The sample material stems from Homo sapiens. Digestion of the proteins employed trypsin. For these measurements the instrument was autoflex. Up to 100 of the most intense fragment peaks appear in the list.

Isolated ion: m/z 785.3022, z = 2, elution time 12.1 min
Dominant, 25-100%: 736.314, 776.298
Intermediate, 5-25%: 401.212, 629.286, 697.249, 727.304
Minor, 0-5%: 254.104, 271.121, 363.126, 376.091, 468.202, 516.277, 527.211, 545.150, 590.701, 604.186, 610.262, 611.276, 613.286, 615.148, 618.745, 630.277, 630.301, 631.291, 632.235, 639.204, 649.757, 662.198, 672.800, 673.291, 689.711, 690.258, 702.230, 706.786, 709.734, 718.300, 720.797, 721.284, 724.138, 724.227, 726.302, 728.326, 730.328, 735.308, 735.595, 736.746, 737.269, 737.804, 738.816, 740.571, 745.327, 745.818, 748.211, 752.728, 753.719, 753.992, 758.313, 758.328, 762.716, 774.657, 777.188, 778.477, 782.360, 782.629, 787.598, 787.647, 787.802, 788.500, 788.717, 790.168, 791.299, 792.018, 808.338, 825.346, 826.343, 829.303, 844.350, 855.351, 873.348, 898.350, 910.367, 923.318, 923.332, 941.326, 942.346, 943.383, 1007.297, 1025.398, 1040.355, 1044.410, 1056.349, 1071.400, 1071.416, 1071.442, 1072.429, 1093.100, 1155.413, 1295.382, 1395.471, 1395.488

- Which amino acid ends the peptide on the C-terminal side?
  Arginine, symbol R.

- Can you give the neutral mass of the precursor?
  Subtract 1.00728 from the m/z and multiply the result by 2: 1568.590 Da.

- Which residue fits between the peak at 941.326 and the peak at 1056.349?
  Spacing 115.023 -> aspartate (D), residue mass 115.027.

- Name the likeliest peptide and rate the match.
  * EREVDEDS(+79.97)EPER [firm]

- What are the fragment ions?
  401.212: y3
611.276: b5-H2O
629.286: b5
697.249: y5
730.328: a6
736.314: precursor-H3PO4++
758.328: b6
776.298: precursor-H2O++
855.351: b7-H2O
873.348: b7
923.318: y7-H2O
941.326: y7
1040.355: b8
1056.349: y8
1071.416: b9-H3PO4
1155.413: y9
1395.488: b11

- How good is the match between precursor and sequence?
  Since the calculated m/z is 785.3069, the error works out to -5.9 ppm.

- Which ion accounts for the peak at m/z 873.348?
  The annotation at m/z 873.348 is b7, which stands for the first 7 residues (EREVDED), charge 1+.

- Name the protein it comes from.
  Ubiquitin carboxyl-terminal hydrolase 39 (USP39, Q53GS9), residues 75 to 86.

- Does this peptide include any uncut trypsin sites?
  1 altogether: after R2.